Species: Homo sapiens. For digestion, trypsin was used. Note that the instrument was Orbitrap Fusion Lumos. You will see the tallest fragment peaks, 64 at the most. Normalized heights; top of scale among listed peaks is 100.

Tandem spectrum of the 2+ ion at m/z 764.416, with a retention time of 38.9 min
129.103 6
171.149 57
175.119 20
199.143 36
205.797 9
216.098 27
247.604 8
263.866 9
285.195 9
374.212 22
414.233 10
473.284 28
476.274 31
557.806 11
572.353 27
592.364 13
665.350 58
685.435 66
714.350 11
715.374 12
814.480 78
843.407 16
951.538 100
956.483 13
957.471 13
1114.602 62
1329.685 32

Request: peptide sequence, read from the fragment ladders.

Charge 2+ and m/z 764.416 put the neutral mass of the precursor at 1526.817 Da.

The y ladder begins at 19.018 (water plus a proton) and is read from the C-terminus:
y1 175.119: +156.101 = R
y3 374.212: +199.093 = tentatively A + Q, order unknown
y4 473.284: +99.072 = V
y5 572.353: +99.069 = V
y6 685.435: +113.082 = L/I
y7 814.480: +129.045 = E
y8 951.538: +137.058 = H
y9 1114.602: +163.064 = Y
y11 1329.685: +215.083 = tentatively N + T, or Q + S, order unknown
Intact peptide (MH+) less the final y ion: 198.14 = a mass that would fit V + V

We read the b series from the N-terminus, starting from a proton (1.007):
b2 199.143: +198.136 = a mass that would fit V + V
b4 414.233: +215.090 = tentatively N + T, or Q + S, order unknown
b6 714.350: +300.117 = tentatively H + Y, or N + W, order unknown
b7 843.407: +129.057 = E
b8 956.483: +113.076 = L/I

Sequence with mass gaps: (198.136 Da)(215.090 Da)YHELVV(199.093 Da)R. Each L may be isoleucine.

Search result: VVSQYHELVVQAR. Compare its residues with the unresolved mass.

The gap of 198.136 is VV, calculated 198.137.
The gap of 215.090 is SQ, calculated 215.091.
The gap of 199.093 is QA, calculated 199.096.
Its calculated mass is 1526.821 Da, and the precursor gives 1526.817.

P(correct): 99%
Peak annotations:
a2: 171.15
y1: 175.12
b2: 199.14
int(SQ): 216.10
y3: 374.21
b4: 414.23
y4: 473.28
y8++: 476.27
y9++: 557.81
y5: 572.35
y11++: 665.35
y6: 685.44
b6: 714.35
y7: 814.48
b7: 843.41
y8: 951.54
b8: 956.48
y9: 1114.60
y11: 1329.69